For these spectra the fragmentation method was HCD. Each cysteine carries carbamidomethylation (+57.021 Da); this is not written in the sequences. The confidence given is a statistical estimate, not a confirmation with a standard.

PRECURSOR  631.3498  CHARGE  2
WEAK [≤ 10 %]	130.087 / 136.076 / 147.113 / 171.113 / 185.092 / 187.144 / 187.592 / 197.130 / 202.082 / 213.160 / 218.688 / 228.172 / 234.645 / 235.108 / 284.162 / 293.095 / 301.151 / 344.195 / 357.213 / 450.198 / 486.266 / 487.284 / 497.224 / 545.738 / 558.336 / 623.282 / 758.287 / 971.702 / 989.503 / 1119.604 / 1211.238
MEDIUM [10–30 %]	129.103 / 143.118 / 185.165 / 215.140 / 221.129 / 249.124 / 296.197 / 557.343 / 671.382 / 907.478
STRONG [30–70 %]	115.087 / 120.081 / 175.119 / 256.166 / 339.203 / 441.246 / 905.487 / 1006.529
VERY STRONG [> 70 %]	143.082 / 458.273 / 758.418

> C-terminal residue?
Arginine, written R.

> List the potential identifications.
(+43.01)-VITFSNVPSVR
Confidence in the match: 99%

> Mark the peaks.
a1 at 115.087, imm(F) at 120.081, b1 at 143.082, y1 at 175.119, int PS at 185.092, int IT-28 at 187.144, int VP at 197.130, int SN at 202.082, int IT at 215.140, int TF-28 at 221.129, a2 at 228.172, int FS at 235.108, int TF at 249.124, b2 at 256.166, int VPS at 284.162, int SNV at 301.151, b3-18 at 339.203, y3-17 at 344.195, b3 at 357.213, y4-17 at 441.246, int TFSN at 450.198, y4 at 458.273, b4-18 at 486.266, y5 at 557.343, y6 at 671.382, y7 at 758.418, y8 at 905.487, y9-17 at 989.503, y9 at 1006.529

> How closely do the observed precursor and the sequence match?
The theoretical m/z is 631.3486, which gives an error of +1.9 ppm.

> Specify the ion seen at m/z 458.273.
m/z 458.273 is labelled y4, which refers to the last 4 residues (PSVR), charge 1+.

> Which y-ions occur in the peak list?
y1, y4, y5, y6, y7, y8 and y9.

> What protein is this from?
Collagen alpha-6(VI) chain (COL6A6, A6NMZ7), residues 1897 to 1907.